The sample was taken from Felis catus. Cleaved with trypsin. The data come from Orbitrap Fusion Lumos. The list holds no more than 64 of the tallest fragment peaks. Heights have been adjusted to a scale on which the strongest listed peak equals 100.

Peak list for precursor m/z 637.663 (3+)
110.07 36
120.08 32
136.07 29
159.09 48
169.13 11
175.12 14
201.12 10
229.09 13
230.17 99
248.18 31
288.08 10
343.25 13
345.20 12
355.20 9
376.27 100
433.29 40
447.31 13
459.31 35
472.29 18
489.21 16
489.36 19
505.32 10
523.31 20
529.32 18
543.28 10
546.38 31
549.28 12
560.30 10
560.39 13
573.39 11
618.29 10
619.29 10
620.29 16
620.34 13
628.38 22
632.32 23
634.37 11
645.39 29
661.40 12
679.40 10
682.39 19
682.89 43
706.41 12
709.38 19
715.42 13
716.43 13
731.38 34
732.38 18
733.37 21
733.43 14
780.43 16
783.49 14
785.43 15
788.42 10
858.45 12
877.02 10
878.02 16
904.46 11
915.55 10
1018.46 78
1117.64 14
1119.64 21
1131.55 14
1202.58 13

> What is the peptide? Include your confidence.
(tmt)-IEC(cam)VGDDIAWM(ox)K(tmt), 0.99

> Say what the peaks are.
immonium W 159.09 | cleaved tag 230.17 | internal GDD 288.08 | b1 343.25 | y3++ 355.20 | y1 376.27 | y2-CH4SO 459.31 | b2 472.29 | y2 523.31 | b3 632.32 | y3-CH4SO 645.39 | y3 709.38 | y4-CH4SO 716.43 | b4 731.38 | b4 13C 732.38 | y4 780.43 | b5 788.42 | b7 1018.46 | b8 1131.55 | b9 1202.58

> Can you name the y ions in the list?
y1, y2, y3 and y4.

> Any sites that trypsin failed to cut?
Missed sites: 0.